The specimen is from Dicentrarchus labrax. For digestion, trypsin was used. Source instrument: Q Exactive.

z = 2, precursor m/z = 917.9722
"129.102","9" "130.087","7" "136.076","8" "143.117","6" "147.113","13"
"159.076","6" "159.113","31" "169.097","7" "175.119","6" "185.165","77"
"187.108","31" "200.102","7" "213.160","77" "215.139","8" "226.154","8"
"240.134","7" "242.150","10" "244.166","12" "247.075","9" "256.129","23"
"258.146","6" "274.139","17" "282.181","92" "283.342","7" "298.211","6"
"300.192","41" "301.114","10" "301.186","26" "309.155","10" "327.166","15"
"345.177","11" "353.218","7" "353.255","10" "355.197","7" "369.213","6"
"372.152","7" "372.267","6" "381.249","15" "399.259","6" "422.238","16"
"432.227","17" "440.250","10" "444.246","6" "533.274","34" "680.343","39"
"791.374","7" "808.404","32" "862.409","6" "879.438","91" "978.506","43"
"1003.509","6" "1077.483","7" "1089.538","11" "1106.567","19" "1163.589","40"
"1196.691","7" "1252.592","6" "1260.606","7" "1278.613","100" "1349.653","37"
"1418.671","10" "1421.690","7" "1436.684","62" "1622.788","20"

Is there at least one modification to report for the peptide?
Modified: yes (deamidation on N7).

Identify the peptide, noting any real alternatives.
{"IVSVSAN[Deamidated]GQVAQFTMGPK": "99%"}

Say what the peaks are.
1278.613 (y12), 282.181 (b3-H2O), 879.438 (y8), 185.165 (a2), 213.160 (b2), 1436.684 (y14), 978.506 (y9), 300.192 (b3), 1163.589 (y11), 680.343 (y6), 1349.653 (y13), 533.274 (y5), 808.404 (y7), 159.113 (VS-CO internal), 187.108 (VS internal), 301.186 (y3), 256.129 (SVS-H2O internal), 1622.788 (y16), 1106.567 (y10), 274.139 (SVS internal), 432.227 (y4), 381.249 (b4-H2O), 147.113 (y1), 244.166 (y2), 1089.538 (y10-NH3), 345.177 (SVSA internal), 301.114 (N[Deamidated]GQ internal), 1418.671 (y14-H2O), 129.102 (y1-H2O), 226.154 (y2-H2O), 169.097 (VS-H2O internal), 372.152 (AN[Deamidated]GQ internal), 200.102 (AQ internal), 130.087 (y1-NH3), 791.374 (y7-NH3), 240.134 (VSA-H2O internal), 1260.606 (y12-H2O), 258.146 (VSA internal), 862.409 (y8-NH3), 399.259 (b4), 159.076 (SA internal)